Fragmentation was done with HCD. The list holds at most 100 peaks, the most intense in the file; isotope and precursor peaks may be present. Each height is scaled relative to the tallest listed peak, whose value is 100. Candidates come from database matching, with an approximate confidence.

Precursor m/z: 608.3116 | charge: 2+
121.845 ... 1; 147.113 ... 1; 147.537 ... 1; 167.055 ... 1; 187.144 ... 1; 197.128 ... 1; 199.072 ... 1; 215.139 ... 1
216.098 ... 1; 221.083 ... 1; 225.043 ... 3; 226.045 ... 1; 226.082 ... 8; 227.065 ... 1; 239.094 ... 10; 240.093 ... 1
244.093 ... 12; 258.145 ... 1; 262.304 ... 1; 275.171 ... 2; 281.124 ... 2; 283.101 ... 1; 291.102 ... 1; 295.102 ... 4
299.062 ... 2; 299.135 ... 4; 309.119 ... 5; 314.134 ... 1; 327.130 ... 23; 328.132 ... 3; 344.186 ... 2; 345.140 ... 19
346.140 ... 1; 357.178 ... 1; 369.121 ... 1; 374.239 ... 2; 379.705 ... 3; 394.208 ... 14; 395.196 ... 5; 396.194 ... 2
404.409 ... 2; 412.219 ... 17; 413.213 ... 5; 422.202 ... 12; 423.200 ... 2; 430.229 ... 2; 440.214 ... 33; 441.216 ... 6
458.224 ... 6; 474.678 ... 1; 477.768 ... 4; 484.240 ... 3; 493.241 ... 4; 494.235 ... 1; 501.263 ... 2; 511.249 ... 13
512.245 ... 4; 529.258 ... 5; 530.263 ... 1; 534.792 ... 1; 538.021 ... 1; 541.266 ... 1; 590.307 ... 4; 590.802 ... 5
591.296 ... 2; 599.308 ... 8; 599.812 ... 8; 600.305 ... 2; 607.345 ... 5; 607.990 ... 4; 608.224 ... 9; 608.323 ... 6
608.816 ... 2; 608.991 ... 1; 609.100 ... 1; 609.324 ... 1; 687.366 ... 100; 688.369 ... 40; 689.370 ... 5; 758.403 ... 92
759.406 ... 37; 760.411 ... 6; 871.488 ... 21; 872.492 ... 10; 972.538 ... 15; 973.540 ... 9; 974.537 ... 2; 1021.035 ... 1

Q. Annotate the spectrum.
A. [(147.113, "y1+"), (187.144, "internal TI-CO"), (197.128, "internal TI-H2O"), (215.139, "internal TI"), (216.098, "a2+"), (226.082, "b2-H2O+"), (227.065, "b2-NH3+"), (244.093, "b2+"), (258.145, "y2-NH3+"), (275.171, "y2+"), (314.134, "internal PSE"), (327.130, "b3-H2O+"), (328.132, "b3-H2O+ iso1"), (344.186, "y6++"), (345.140, "b3+"), (346.140, "b3+ iso1"), (357.178, "internal EVQ"), (374.239, "y3+"), (379.705, "y7++"), (430.229, "a4+"), (440.214, "b4-H2O+"), (441.216, "b4-H2O+ iso1"), (458.224, "b4+"), (477.768, "y9-H2O++"), (501.263, "a5+"), (511.249, "b5-H2O+"), (529.258, "b5+"), (530.263, "b5+ iso1"), (534.792, "y10-H2O++"), (590.307, "y5+"), (599.308, "precursor-H2O++"), (599.812, "precursor-H2O++ iso1"), (687.366, "y6+"), (688.369, "y6+ iso1"), (689.370, "y6+ iso2"), (758.403, "y7+"), (759.406, "y7+ iso1"), (760.411, "y7+ iso2"), (871.488, "y8+"), (872.492, "y8+ iso1"), (972.538, "y9+"), (973.540, "y9+ iso1"), (974.537, "y9+ iso2")]

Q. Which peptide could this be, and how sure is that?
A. ENTIAPSEVQK
Assignment confidence: almost certain, 99%

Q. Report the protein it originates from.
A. Liprin-beta-1 (PPFIBP1, Q86W92), residues 796 to 806.